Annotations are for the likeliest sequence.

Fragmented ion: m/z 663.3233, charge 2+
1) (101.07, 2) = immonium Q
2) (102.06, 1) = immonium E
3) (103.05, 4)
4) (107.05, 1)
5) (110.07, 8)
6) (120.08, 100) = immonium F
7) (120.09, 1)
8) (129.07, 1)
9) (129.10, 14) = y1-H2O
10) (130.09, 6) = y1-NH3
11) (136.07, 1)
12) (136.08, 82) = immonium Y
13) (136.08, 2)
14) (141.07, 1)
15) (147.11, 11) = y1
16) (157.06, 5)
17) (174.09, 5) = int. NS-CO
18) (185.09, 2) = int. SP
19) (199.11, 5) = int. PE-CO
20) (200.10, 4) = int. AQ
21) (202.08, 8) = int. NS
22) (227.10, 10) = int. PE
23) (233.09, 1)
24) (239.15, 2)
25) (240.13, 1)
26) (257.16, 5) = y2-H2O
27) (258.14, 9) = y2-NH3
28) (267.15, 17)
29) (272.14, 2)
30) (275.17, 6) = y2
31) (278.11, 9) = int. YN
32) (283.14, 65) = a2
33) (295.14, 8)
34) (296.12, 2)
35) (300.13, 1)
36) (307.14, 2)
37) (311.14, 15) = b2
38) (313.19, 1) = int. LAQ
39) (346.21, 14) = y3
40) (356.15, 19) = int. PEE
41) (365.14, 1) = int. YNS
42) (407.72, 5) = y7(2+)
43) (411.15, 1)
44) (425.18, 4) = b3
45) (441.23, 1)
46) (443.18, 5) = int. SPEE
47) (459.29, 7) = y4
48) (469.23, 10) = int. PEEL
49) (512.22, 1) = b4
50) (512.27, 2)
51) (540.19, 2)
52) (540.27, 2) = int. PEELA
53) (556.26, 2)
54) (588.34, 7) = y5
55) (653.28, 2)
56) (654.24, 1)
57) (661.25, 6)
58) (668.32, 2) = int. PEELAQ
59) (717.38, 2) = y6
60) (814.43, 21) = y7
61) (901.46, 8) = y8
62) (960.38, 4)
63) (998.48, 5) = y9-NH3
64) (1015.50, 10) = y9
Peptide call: FYNSPEELAQK
Reliability: confident, 99%
Modified residues: none
Calculated mass: 1324.6299 Da
Precursor error: +1.6 ppm
Intensity explained: 85%
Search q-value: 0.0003
Precursor neutral mass: 1324.632 Da
Residues whose order the peaks leave open: F1-Y2

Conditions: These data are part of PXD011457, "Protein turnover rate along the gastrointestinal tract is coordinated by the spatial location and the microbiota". Sample source (organism): Mus musculus. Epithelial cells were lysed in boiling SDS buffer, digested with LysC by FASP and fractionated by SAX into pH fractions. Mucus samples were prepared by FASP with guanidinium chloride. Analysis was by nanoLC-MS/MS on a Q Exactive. Fragmentation | HCD.